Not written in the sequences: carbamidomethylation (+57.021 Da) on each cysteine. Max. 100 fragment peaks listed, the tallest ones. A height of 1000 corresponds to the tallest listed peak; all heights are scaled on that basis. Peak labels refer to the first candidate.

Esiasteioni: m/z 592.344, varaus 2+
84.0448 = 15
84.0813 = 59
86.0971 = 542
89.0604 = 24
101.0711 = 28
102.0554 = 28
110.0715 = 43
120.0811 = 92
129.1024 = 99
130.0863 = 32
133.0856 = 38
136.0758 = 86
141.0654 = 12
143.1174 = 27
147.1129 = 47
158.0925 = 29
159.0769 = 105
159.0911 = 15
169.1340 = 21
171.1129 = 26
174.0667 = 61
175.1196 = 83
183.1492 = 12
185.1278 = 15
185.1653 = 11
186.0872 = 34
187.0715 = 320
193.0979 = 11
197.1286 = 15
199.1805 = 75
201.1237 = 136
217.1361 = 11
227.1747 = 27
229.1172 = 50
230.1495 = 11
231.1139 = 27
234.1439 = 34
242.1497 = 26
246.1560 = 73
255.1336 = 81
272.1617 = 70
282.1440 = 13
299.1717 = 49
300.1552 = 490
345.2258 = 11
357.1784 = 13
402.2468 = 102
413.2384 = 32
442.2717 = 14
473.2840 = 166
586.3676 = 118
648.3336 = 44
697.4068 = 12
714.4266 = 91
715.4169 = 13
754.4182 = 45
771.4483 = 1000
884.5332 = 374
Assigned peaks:
- y1+ +R, 175.1196
- y2+ +A, 246.1560
- y3+ +V, 345.2258
- y4+ +G, 402.2468
- y5+ +A, 473.2840
- y6+ +L, 586.3676
- y7+ +Q, 714.4266
- y8+ +G, 771.4483
- y9+ +I, 884.5332
- b2+ +DA, 187.0715
- b3+ +L, 300.1552
- b4+ +I, 413.2384
- y1-NH3+, 158.0925
- y7-NH3+, 697.4068
- y8-NH3+, 754.4182
- b3-H2O+, 282.1440
- a2+, 159.0769
- a3+, 272.1617
- IG-CO internal, 143.1174
- IG internal, 171.1129
- AL internal, 185.1278
- GQ internal, 186.0872
- LI-CO internal, 199.1805
- LI internal, 227.1747
- QL internal, 242.1497
- IGQ internal, 299.1717
- immonium Q-NH3, 84.0448
- immonium L/I, 86.0971
- immonium Q, 101.0711
Peptide call: DALIGQLAGVAR
How sure: 0.99
Molecular formula: C51H90N16O16
Explained intensity: 78%
Bond coverage: 10 of 11
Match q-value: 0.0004
Neutral mass: 1182.673 Da
Order not shown by the fragments: D1-A2

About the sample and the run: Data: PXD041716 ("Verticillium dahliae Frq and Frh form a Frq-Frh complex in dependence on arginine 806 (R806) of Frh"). Sampled organism(s): Verticillium dahliae JR2. Experimental condition: strain: JR2; material: mycelium; medium: simulated xylem medium; time: 2 days; extract: GFP pull-down eluate. The digesting enzyme was trypsin. The instrument in this experiment was Q Exactive HF. Fragments with a clear isotope pattern were recalculated as singly charged ions.